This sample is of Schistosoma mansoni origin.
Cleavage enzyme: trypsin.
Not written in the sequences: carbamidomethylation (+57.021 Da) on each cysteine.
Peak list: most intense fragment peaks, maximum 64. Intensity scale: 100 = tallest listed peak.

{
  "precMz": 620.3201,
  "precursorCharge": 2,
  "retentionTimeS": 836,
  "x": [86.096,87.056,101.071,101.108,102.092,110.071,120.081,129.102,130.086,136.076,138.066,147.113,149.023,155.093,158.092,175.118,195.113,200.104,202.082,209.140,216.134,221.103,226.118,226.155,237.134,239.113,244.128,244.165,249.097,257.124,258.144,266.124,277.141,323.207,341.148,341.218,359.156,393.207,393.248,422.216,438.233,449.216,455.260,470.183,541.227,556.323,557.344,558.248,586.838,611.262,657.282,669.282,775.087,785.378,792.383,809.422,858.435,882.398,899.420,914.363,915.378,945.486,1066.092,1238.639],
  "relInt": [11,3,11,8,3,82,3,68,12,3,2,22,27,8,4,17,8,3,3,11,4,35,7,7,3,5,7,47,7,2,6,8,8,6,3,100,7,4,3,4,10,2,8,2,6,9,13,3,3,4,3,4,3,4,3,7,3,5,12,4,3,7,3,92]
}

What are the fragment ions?
147.11 y1
244.17 y2
341.22 y3
455.26 y4
244.13 b2
359.16 b3
558.25 b5
785.38 b7
899.42 b8
129.10 y1-H2O
130.09 y1-NH3
226.16 y2-H2O
323.21 y3-H2O
438.23 y4-NH3
226.12 b2-H2O
341.15 b3-H2O
541.23 b5-NH3
669.28 b6-NH3
882.40 b8-NH3
101.11 a1
216.13 a2
87.06 imm N
101.07 imm Q

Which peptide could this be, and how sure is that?
KDDAQQVNPPK (near certain)

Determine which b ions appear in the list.
b2, b3, b5, b7 and b8.

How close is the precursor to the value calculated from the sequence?
Error +0.1 ppm vs. calculated m/z 620.3200.

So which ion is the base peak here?
The signal at m/z 341.218 corresponds to y3, namely the last 3 residues (PPK), charge 1+.

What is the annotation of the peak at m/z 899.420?
The ion at m/z 899.420 is b8, corresponding to the first 8 residues (KDDAQQVN), charge 1+.